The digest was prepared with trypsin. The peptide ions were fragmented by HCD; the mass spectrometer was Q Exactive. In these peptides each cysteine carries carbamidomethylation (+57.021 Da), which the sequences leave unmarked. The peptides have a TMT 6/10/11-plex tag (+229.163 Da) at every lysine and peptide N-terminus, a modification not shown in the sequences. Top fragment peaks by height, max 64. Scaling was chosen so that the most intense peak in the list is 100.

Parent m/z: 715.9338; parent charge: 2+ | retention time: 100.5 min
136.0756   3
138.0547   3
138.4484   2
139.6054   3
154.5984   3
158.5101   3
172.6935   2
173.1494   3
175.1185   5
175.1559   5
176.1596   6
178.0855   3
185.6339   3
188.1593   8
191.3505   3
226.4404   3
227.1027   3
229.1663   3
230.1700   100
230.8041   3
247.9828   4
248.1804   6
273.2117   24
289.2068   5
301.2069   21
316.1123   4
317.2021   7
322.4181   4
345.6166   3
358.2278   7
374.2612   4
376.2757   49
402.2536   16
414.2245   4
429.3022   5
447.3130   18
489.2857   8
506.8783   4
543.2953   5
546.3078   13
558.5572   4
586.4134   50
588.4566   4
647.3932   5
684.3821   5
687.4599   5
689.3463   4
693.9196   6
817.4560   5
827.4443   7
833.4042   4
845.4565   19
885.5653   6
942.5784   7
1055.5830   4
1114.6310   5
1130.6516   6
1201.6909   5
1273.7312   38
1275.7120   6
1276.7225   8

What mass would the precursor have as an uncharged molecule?
The value is 1429.853 Da, the product of (m/z − 1.00728) and 2.

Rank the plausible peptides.
1. ATSGPTTPLK (0.99)

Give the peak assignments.
  376.2757 y1
  586.4134 y3
  687.4599 y4
  885.5653 y6
  942.5784 y7
  1130.6516 y9
  301.2069 b1
  402.2536 b2
  489.2857 b3
  546.3078 b4
  845.4565 b7
  1055.5830 b9
  827.4443 b7-H2O
  273.2117 a1
  374.2612 a2
  817.4560 a7
  230.1700 intact tag

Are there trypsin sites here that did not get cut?
Count: 0.

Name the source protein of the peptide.
Uncharacterized protein C6orf132 (C6orf132, Q5T0Z8), residues 675 to 684.

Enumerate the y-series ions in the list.
y1, y3, y4, y6, y7 and y9.

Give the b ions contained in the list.
b1, b2, b3, b4, b7 and b9.